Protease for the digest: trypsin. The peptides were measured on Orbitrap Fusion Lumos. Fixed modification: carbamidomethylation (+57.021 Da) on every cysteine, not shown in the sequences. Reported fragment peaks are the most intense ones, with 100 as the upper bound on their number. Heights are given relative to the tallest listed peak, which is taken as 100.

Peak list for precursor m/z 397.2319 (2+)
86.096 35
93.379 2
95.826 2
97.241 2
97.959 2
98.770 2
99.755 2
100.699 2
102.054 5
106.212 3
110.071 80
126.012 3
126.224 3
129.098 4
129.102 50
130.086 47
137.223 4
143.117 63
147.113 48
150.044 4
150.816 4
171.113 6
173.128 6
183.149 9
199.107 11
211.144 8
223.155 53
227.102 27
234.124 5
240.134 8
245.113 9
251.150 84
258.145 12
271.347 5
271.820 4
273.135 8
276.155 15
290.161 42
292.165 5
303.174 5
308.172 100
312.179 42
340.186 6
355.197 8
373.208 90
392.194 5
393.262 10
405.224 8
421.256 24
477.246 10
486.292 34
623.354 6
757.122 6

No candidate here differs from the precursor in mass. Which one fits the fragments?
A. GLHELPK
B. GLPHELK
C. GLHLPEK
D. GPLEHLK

GLHLPEK, labeled C. Matched b and y ions by option: 6 for A, 5 for B, 9 for C and 1 for D.

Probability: 99%
Peak labels: 86.096 [imm L/I]; 102.054 [imm E]; 110.071 [imm H]; 129.102 [y1-18]; 130.086 [y1-17]; 143.117 [a2]; 147.113 [y1]; 171.113 [b2]; 183.149 [int(LP-28)]; 199.107 [int(PE-28)]; 211.144 [int(LP)]; 223.155 [int(LH-28)]; 227.102 [int(PE)]; 251.150 [int(LH)]; 258.145 [y2-18]; 276.155 [y2]; 290.161 [b3-18]; 303.174 [y5-18(2+)]; 308.172 [b3]; 312.179 [y5(2+)]; 340.186 [int(LPE)]; 355.197 [y3-18]; 373.208 [y3]; 393.262 [a4]; 421.256 [b4]; 477.246 [int(HLPE)]; 486.292 [y4]; 623.354 [y5]